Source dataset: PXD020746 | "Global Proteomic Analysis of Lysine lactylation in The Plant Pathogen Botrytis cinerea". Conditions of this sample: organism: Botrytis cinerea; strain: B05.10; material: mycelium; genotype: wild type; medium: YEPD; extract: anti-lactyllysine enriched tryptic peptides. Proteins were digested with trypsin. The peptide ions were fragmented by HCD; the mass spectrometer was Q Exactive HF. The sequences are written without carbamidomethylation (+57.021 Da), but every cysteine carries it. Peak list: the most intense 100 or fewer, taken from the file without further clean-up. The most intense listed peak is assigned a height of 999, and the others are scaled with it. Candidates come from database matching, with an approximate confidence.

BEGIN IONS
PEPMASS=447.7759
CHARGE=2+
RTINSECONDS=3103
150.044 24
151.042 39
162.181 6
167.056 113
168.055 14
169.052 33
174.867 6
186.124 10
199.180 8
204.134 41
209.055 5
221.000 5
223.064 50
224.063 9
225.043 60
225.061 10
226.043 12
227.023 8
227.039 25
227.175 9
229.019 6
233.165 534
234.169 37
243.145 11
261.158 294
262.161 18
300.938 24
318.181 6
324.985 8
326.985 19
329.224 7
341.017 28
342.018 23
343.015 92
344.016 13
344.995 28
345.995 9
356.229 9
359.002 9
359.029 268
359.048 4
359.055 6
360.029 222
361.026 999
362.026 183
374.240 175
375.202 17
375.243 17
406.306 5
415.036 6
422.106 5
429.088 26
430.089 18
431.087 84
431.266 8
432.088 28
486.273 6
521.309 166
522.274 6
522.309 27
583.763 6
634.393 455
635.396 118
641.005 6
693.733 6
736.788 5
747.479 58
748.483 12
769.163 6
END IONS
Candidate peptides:
  FIIFIGGK 99%
Mods: none
Monoisotopic mass: 893.5375 Da
Precursor error: -0.3 ppm
Intensity explained: 44%
Bonds covered: 6 of 7
Measured neutral mass: 893.537 Da
Order not fixed by the main ion series: G7-K8
Peaks accounted for: a2 at 233.165, b5 at 634.393, b2 at 261.158, b3 at 374.240, b4 at 521.309, b5 isotope at 635.396, y7 at 747.479, y2 at 204.134, a2 isotope at 234.169, b4 isotope at 522.309, b2 isotope at 262.161, b3 isotope at 375.243, FIGG internal at 375.202, y7 isotope at 748.483, b2-H2O at 243.145, y2-H2O at 186.124, II internal at 227.175, b3-H2O at 356.229, IFIG internal at 431.266, II-CO internal at 199.180, FIG internal at 318.181